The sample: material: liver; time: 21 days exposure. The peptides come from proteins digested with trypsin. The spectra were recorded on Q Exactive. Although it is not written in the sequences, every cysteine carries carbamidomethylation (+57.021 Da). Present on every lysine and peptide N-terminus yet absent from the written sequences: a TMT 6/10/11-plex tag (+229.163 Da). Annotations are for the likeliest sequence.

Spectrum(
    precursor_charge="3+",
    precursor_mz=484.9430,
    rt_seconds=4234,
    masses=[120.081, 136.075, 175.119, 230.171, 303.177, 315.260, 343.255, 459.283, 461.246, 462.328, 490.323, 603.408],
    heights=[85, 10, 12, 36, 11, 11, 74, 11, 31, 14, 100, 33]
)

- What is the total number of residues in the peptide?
  Number of residues: 11.

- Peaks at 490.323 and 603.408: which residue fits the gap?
  With a residue mass of 113.084, leucine or isoleucine (L/I) matches the gap of 113.085.

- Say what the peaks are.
  175.119 y1 +R, 303.177 y3 +GA, 461.246 y5 +SA, 343.255 b1 +L, 490.323 b2 +F, 603.408 b3 +L, 315.260 a1, 462.328 a2, 120.081 immonium F, 230.171 cleaved tag

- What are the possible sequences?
  LFLQNFSAGAR (99%)

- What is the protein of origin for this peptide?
  Parvalbumin-2 (pvalb2, Q9I8V0), residues 66 to 76 (shared; other genes: 1).

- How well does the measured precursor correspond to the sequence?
  The error is -1.1 ppm relative to the theoretical m/z of 484.9435.

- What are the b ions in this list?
  b1, b2 and b3.